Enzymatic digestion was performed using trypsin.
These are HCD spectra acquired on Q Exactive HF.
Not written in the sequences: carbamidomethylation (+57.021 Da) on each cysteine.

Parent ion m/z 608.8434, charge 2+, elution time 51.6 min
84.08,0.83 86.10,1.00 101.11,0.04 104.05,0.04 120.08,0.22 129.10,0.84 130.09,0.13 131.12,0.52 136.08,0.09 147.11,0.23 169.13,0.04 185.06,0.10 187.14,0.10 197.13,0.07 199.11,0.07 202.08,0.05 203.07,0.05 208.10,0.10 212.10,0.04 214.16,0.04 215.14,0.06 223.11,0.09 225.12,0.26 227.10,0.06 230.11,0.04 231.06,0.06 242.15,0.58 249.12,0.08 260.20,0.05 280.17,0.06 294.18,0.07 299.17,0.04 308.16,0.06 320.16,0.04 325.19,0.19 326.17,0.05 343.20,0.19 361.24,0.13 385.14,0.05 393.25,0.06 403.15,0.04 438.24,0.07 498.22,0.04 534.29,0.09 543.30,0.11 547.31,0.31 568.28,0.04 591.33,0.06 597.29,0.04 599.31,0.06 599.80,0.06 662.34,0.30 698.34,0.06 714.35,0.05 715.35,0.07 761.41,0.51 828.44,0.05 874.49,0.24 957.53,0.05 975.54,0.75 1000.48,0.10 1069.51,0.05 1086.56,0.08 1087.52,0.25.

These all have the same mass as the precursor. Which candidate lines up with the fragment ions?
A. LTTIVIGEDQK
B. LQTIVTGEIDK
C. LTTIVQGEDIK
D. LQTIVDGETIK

LQTIVDGETIK, choice D. Matched b and y ions stand at 2 for A, 7 for B, 3 for C and 10 for D.

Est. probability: 0.99
Fragment annotation:
| m/z | ion |
|---|---|
| 84.08 | Imm-K-NH3 |
| 86.10 | Imm-L/I |
| 101.11 | Imm-K |
| 129.10 | y1-H2O |
| 130.09 | y1-NH3 |
| 147.11 | y1 |
| 187.14 | int TI-CO |
| 197.13 | int TI-H2O |
| 212.10 | int QT-H2O |
| 214.16 | a2 |
| 215.14 | int TI |
| 225.12 | b2-NH3 |
| 230.11 | int QT |
| 242.15 | b2 |
| 260.20 | y2 |
| 325.19 | b3-H2O |
| 326.17 | b3-NH3 |
| 343.20 | b3 |
| 361.24 | y3 |
| 403.15 | int DGET |
| 543.30 | y10-H2O++ |
| 547.31 | y5 |
| 662.34 | y6 |
| 761.41 | y7 |
| 874.49 | y8 |
| 957.53 | y9-H2O |
| 975.54 | y9 |